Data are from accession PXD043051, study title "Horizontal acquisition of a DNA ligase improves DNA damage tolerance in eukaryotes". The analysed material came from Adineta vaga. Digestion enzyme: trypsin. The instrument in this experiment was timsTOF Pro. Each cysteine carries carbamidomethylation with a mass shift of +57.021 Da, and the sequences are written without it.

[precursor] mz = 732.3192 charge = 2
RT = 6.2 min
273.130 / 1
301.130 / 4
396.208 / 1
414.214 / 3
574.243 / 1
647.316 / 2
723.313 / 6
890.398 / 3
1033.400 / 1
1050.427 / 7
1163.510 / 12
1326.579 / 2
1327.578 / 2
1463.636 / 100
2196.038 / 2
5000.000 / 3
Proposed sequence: HYICNEQETNR (confidence 99%)
Modifications: only the fixed ones; Elemental formula: C59H90N20O22S; Calculated monoisotopic mass: 1462.6259 Da; Error: -1.4 ppm; Bonds covered: 5 of 10; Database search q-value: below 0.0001; Observed mass: 1462.624 Da; Order not fixed by the main ion series: N5-E6, Q7-R11
Fragment assignments: prec = 1463.636; y9 = 1163.510; y8 = 1050.427; prec-H2O++ = 723.313; b2 = 301.130; y7 = 890.398; b3 = 414.214; y10 isotope = 1327.578; y5 = 647.316; y10 = 1326.579; b3-H2O = 396.208; b4 = 574.243; y8-NH3 = 1033.400